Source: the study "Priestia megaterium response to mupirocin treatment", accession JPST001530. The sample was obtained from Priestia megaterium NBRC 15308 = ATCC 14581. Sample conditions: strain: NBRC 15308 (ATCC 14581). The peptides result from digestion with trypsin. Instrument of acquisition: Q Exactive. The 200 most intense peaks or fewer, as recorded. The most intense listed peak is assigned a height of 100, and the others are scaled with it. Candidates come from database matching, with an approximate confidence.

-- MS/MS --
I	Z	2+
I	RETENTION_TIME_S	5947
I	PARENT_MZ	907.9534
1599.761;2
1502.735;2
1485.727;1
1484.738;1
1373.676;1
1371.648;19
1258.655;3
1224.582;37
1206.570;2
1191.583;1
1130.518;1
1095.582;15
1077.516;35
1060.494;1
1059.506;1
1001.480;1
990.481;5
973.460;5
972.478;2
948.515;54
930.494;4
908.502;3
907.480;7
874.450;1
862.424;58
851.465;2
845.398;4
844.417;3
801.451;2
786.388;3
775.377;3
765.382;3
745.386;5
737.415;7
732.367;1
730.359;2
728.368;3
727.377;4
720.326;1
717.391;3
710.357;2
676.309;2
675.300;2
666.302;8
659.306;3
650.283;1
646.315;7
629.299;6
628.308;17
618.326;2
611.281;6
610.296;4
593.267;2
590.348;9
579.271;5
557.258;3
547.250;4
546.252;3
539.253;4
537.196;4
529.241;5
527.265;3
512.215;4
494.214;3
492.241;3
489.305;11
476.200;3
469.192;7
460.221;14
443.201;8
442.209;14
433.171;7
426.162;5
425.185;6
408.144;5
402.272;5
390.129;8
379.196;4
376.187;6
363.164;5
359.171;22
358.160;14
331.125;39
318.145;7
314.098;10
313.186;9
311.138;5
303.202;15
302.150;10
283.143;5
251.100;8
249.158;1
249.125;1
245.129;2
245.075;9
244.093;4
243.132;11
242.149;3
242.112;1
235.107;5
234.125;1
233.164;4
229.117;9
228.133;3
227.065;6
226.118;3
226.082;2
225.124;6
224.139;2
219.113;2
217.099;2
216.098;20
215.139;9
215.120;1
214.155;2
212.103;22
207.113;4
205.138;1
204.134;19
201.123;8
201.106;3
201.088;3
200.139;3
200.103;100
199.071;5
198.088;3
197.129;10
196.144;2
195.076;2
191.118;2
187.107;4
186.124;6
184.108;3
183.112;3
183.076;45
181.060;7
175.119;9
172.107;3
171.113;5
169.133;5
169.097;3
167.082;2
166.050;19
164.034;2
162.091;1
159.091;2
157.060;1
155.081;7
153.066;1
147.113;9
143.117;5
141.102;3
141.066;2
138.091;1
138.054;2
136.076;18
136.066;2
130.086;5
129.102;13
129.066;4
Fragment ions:
b2	200.103
y9	948.515
b2-NH3	183.076
internal FPN	359.171
y2	204.134
imm. Y	136.076
y3	303.202
y10	1095.582
internal PNFT	460.221
internal IED	358.160
y1-H2O	129.102
y5	489.305
y6	590.348
y1	147.113
b3	313.186
internal PNFTSV	646.315
y7	737.415
y2-H2O	186.124
internal NFT	363.164
y4	402.272
y1-NH3	130.086
internal PNFTS	547.250
y9-H2O	930.494
b5-H2O	539.253
y2-NH3	187.107
b2 13C	201.106
y11	1258.655
b5	557.258
a2	172.107
y8	851.465
y13	1502.735
y12	1373.676
b6	720.326
y2 13C	205.138
Top candidate: AQIEDYFPNFTSVVGK
Chance of being right: 0.99
PTMs: none
Molecular formula: C84H123N19O26
Calculated monoisotopic mass: 1813.8887 Da
Error: +2.0 ppm
Backbone bonds with an ion: 14 of 15
Protein match: CamS sex pheromone cAM373 family protein (BG04_2580, A0A0B6ADF1)
Location: 306-321
Species: Priestia megaterium
Order not fixed by the main ion series: A1-Q2